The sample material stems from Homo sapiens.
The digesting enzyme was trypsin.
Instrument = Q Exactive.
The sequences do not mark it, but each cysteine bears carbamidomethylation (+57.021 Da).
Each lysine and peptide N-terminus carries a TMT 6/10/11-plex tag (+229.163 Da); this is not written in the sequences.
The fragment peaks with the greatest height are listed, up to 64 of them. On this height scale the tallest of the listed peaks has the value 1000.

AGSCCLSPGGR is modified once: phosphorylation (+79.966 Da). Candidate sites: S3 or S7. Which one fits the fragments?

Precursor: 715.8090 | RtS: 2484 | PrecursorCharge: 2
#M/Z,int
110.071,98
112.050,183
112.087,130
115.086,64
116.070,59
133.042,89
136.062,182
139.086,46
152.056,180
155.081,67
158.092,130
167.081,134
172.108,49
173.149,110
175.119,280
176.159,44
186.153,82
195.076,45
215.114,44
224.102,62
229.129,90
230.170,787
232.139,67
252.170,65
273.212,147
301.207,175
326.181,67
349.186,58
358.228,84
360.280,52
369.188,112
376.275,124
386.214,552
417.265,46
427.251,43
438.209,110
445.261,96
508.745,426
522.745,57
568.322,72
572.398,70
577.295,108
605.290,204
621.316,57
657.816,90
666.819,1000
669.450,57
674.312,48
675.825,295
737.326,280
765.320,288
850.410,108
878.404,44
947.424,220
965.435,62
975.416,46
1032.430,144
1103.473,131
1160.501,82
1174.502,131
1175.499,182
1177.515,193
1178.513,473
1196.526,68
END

The modification is assigned to S7: AGSCCLS[Phospho]PGGR. On the basis of b3 at 445.261, b4 at 605.290 and b5 at 765.320, the site that fits is S7, not S3.

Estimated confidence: firm
Explained peaks:
m/z 112.087: imm R-NH3
m/z 133.042: imm C(cam)
m/z 158.092: y1-NH3
m/z 175.119: y1
m/z 215.114: y2-NH3
m/z 230.170: intact tag
m/z 232.139: y2
m/z 273.212: a1
m/z 301.207: b1
m/z 358.228: b2
m/z 369.188: y4-NH3
m/z 386.214: y4
m/z 417.265: a3
m/z 427.251: b3-H2O
m/z 445.261: b3
m/z 568.322: y6-H3PO4
m/z 577.295: a4
m/z 605.290: b4
m/z 666.819: precursor-H3PO4++
m/z 737.326: a5
m/z 765.320: b5
m/z 850.410: a6
m/z 878.404: b6
m/z 947.424: b7-H3PO4
m/z 975.416: y9-H3PO4
m/z 1032.430: y10-H3PO4